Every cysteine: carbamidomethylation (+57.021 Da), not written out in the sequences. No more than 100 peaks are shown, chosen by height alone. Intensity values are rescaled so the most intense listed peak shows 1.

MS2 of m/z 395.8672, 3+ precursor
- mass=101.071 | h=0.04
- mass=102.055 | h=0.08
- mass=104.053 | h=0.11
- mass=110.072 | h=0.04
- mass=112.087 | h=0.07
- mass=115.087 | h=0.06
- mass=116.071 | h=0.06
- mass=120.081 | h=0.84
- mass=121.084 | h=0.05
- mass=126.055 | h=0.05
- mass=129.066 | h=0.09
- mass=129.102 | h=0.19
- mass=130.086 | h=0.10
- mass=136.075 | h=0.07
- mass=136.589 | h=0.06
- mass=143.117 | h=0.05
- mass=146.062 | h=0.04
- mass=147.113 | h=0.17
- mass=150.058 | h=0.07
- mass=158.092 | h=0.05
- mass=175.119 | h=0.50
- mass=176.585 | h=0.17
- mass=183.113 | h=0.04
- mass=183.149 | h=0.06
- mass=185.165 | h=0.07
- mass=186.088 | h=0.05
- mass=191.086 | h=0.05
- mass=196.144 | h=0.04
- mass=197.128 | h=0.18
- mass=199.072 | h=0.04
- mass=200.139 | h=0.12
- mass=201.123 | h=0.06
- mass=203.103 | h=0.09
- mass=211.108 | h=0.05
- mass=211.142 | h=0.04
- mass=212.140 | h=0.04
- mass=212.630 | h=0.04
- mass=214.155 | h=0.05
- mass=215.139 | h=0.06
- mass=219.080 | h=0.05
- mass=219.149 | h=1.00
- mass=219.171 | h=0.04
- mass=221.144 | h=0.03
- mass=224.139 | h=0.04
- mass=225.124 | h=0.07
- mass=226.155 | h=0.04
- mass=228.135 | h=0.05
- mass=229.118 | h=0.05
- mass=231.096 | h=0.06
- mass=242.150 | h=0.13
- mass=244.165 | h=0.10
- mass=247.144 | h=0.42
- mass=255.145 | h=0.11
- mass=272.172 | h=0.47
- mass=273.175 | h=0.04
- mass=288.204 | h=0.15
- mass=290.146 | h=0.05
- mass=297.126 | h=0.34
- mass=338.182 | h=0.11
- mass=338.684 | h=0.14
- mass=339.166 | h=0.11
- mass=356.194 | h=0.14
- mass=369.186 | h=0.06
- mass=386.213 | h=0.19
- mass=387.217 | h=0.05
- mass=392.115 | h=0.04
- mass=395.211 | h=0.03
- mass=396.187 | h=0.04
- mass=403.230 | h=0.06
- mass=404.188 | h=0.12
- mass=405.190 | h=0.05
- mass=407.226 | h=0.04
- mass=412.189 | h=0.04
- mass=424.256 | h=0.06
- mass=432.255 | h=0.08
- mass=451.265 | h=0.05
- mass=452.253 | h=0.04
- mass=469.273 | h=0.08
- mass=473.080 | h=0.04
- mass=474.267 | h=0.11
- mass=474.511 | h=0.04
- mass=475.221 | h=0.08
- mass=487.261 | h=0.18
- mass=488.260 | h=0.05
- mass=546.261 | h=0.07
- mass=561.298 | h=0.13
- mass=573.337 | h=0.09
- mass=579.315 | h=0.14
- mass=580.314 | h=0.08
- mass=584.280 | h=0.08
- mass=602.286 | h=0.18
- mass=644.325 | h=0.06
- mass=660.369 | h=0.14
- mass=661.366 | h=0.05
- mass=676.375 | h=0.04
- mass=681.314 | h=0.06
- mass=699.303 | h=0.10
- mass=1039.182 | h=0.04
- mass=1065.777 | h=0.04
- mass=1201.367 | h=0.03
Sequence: QLNIDDTNPR - almost certain, 99%
Chemical formula: C48H80N16O19 | Calculated monoisotopic mass: 1184.5786 Da | Precursor error: +1.0 ppm | Explained intensity: 29% | Backbone bonds with an ion: 8 of 9 | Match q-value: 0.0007 | Protein: C-CAP/cofactor C-like domain-containing protein (AXG93_613s1030, A0A176VNS2) | Species: Marchantia polymorpha | Neutral mass: 1184.580 Da | Order not fixed by the main ion series: Q1-L2
Annotation:
y1 175.119
y2 272.172
y3 386.213
y4 487.261
y5 602.286
b3 356.194
b2 242.150
b3-H2O 338.182
b3-NH3 339.166
y2-NH3 255.145
y6-H2O 699.303
b4 469.273
y5-H2O 584.280
imm R-NH3 112.087
b2-NH3 225.124
b6-H2O 681.314
y2++ 136.589
y3-NH3 369.186
b4-H2O 451.265
y1-NH3 158.092
a2 214.155
y4 isotope 488.260
y3 isotope 387.217
y2 isotope 273.175
b4-NH3 452.253
b2-H2O 224.139
a1 101.071

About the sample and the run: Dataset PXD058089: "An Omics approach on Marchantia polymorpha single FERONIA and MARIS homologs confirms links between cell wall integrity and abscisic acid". Species sampled: Marchantia polymorpha. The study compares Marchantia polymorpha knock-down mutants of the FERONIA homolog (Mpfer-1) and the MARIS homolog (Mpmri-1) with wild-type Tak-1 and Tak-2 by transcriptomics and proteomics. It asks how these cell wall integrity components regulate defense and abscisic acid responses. enzyme=trypsin. Instrument: Q Exactive Plus (fragmentation by HCD).